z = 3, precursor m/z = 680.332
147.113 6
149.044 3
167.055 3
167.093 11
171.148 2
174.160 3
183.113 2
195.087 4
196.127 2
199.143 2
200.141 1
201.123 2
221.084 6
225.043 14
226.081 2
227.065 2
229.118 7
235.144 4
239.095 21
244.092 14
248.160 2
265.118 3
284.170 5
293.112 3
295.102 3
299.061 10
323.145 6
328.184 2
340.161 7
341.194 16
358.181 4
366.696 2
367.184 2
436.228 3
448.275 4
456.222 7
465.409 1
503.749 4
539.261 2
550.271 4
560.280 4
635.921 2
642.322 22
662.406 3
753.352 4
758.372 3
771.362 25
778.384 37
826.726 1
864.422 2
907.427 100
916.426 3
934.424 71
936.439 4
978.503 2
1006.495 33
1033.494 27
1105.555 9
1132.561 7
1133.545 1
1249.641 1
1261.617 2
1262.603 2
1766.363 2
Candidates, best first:
- H[Carbamidomethyl]QINEVEVVYESVDGHK 0.60
- [Carbamidomethyl]-HQINEVEVVYESVDGHK 0.25
The peaks do not settle the modification site.
Protein's organism: Caenorhabditis elegans
Explained peaks (first sequence):
ion	m/z
y1	147.113
y2	284.170
y3	341.194
y4	456.222
y6	642.322
y7	771.362
y8	934.424
y9	1033.494
y10	1132.561
y11	1261.617
b2	323.145
b3	436.228
b4	550.271
b5²⁺	340.161
b6	778.384
b7	907.427
b8	1006.495
b8²⁺	503.749
b9	1105.555
y7-H2O	753.352
y8-H2O	916.426
a1	167.093
a8	978.503
internal-VV-CO	171.148
internal-GH	195.087
internal-VV	199.143
internal-EV-CO	201.123
internal-NE-H2O	226.081
internal-EV	229.118
internal-NE	244.092
internal-YE-CO	265.118
internal-YE	293.112
internal-VEV	328.184

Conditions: Taxonomy: Caenorhabditis elegans. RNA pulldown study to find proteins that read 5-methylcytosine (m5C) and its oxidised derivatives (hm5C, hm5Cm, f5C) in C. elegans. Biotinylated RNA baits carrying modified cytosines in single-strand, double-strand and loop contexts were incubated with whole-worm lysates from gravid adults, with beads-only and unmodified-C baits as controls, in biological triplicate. The sample: material: whole worm lysate, RNA bait pulldown; time: gravid adult; medium: NGM plates with E. coli HB101. The proteins had been digested by trypsin. Spectra from Q Exactive. Processing: isotope clusters collapsed and converted to charge 1; other peaks left as measured.